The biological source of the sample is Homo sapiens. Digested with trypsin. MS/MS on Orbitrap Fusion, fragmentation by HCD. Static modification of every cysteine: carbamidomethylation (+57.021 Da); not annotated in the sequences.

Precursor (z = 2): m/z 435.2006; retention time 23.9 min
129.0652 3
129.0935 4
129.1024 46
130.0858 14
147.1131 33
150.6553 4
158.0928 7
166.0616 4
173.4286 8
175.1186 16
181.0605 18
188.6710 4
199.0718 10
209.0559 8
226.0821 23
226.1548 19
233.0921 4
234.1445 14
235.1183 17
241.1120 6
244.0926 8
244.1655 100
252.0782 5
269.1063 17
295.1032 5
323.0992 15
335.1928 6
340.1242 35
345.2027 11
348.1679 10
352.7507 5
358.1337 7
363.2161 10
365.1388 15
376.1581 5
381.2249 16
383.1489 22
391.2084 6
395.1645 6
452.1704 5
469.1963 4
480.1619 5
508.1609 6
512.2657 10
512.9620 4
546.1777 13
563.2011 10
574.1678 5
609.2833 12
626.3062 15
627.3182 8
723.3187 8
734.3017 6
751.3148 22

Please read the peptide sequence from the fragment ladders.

The precursor m/z of 435.2006 at charge 2+ translates to a neutral mass of 868.387 Da.

Take water plus a proton (19.018) as the start and read the y series from the C-terminus:
y1 147.1131: +128.0953 = K
y2 244.1655: +97.0524 = P
y3 381.2249: +137.0594 = H
y4 512.2657: +131.0408 = M
y5 626.3062: +114.0405 = N
MH+ exceeds the last y ion by 243.09, corresponding to maybe D + Q, or E + N, or G + W; order not shown

b ions: N-terminus first, starting mass one proton (1.007):
b2 244.0926: +243.0853 = maybe D + Q, or E + N, or G + W; order not shown
b3 358.1337: +114.0411 = N

These singly charged ions give only part of the sequence: <gap 243.0853>NMHPK.

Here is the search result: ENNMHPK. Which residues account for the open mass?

EN accounts for the 243.0853 gap (calc. 243.086).
Its calculated mass is 868.386 Da, and the precursor gives 868.387.

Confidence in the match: 0.99
Fragment matches:
129.10	y1-H2O
130.09	y1-NH3
147.11	y1
226.08	b2-H2O
226.15	y2-H2O
235.12	internal HP
241.11	internal MH-CO
244.09	b2
244.17	y2
269.11	internal MH
340.12	b3-H2O
358.13	b3
363.22	y3-H2O
381.22	y3
383.15	internal NMH
512.27	y4
609.28	y5-NH3
626.31	y5
723.32	y6-NH3